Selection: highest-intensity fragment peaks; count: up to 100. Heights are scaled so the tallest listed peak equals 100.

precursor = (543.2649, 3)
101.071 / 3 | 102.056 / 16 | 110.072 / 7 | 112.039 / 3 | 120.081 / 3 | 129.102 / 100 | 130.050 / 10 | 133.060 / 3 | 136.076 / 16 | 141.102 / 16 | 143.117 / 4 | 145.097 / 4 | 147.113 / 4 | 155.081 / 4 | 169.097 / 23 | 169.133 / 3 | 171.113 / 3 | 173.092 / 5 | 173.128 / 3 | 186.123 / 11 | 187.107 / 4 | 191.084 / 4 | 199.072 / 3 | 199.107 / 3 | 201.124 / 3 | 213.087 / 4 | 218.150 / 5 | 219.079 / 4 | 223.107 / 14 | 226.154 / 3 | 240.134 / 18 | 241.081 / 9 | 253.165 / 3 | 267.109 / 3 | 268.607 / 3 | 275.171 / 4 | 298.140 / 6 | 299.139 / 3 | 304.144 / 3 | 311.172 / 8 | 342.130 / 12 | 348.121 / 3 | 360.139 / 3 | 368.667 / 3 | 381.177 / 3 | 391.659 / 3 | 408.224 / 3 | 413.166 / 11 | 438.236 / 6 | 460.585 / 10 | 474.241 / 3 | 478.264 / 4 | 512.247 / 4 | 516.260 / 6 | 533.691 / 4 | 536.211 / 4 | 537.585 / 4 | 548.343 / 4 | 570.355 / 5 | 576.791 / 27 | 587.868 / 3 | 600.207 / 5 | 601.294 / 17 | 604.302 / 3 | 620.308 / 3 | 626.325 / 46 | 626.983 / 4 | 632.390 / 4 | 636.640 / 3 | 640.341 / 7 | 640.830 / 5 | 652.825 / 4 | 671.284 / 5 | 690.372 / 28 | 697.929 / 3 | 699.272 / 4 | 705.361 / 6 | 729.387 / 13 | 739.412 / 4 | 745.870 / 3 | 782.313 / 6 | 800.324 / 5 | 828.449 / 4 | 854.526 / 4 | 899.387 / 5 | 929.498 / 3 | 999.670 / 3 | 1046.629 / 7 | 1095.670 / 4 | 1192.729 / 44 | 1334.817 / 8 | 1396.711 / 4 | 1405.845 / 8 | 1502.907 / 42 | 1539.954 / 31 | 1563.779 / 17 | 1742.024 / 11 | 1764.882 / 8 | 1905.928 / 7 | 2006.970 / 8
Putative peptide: M[Oxidation]AEHDVTVKYYGKA (confidence 99%)
Formula: C72H110N18O23S; Calculated monoisotopic mass: 1626.7712 Da; Precursor error: +1.0 ppm; Share of listed intensity explained: 18%; Backbone bonds with an ion: 10 of 13; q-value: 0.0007; Source protein: Xaa-Arg dipeptidase (PM20D2, Q8IYS1); Residues: 201-214; Protein's organism: Homo sapiens
Fragment ions:
  102.056 imm(E)
  110.072 imm(H)
  136.076 imm(Y)
  155.081 b2-CH4SO
  191.084 a2
  201.124 y2-NH3
  218.150 y2
  219.079 b2
  275.171 y3
  348.121 b3
  391.659 b7-H2O++
  438.236 y4
  536.211 b5-CH4SO
  537.585 prec-NH3+++
  600.207 b5
  601.294 y5
  640.830 y11++
  699.272 b6
  705.361 y12++
  729.387 y6
  782.313 b7-H2O
  800.324 b7
  828.449 y7
  899.387 b8
  929.498 y8

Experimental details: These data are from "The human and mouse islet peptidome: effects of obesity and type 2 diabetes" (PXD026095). Species listed for the study: Homo sapiens and Mus musculus. No digest: the peptides were measured without adding a protease. The instrument used was Q Exactive.